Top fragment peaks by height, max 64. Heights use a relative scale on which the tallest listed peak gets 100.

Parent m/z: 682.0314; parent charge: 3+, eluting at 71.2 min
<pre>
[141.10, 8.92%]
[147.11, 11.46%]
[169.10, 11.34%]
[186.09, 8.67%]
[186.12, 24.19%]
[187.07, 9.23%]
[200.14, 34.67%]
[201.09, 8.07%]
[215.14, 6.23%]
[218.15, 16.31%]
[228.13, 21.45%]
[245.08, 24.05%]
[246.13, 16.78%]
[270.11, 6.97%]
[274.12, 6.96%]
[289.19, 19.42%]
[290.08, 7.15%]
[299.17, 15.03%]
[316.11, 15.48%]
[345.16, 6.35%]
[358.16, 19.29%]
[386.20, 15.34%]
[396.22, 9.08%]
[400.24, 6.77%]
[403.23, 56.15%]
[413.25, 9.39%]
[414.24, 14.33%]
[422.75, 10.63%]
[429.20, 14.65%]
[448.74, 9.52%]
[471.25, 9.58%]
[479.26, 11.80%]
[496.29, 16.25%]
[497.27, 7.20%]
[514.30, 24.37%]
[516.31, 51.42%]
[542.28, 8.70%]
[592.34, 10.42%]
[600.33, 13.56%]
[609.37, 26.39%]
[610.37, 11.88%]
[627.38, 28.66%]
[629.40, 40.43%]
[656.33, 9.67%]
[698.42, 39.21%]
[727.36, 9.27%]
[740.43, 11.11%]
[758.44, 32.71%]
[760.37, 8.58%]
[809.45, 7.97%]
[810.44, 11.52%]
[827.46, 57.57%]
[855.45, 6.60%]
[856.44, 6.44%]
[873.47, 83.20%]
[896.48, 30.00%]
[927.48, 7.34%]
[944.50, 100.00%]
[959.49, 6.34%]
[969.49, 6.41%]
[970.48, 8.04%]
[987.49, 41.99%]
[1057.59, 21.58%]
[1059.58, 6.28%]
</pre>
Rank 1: NIK[Carbamidomethyl]TIAEC[Carbamidomethyl]LADELINAAK [55%] or [Carbamidomethyl]-NIKTIAEC[Carbamidomethyl]LADELINAAK [35%]
The peaks do not settle the modification site.
Organism: Homo sapiens
Neutral mass: 2043.072 Da
Identified fragments (first sequence):
147.11 → y1
218.15 → y2
289.19 → y3
403.23 → y4
516.31 → y5
629.40 → y6
758.44 → y7
873.47 → y8
944.50 → y9
1057.59 → y10
228.13 → b2
413.25 → b3
514.30 → b4
627.38 → b5
698.42 → b6
827.46 → b7
414.24 → b7^2
987.49 → b8
386.20 → y4-NH3
740.43 → y7-H2O
856.44 → y8-NH3
927.48 → y9-NH3
396.22 → b3-NH3
496.29 → b4-H2O
497.27 → b4-NH3
609.37 → b5-H2O
809.45 → b7-H2O
810.44 → b7-NH3
969.49 → b8-H2O
542.28 → b9-NH3^2
200.14 → a2
959.49 → a8
186.09 → int NA
187.07 → int AD
201.09 → int AE
215.14 → int TI
245.08 → int DE
246.13 → int C[Carbamidomethyl]L-CO
274.12 → int C[Carbamidomethyl]L
290.08 → int EC[Carbamidomethyl]
299.17 → int INA
316.11 → int ADE
345.16 → int C[Carbamidomethyl]LA
358.16 → int DEL
429.20 → int LADE
471.25 → int DELI

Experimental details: The specimen is from Homo sapiens. For digestion, trypsin was used. Spectra were recorded on Q Exactive HF using HCD fragmentation.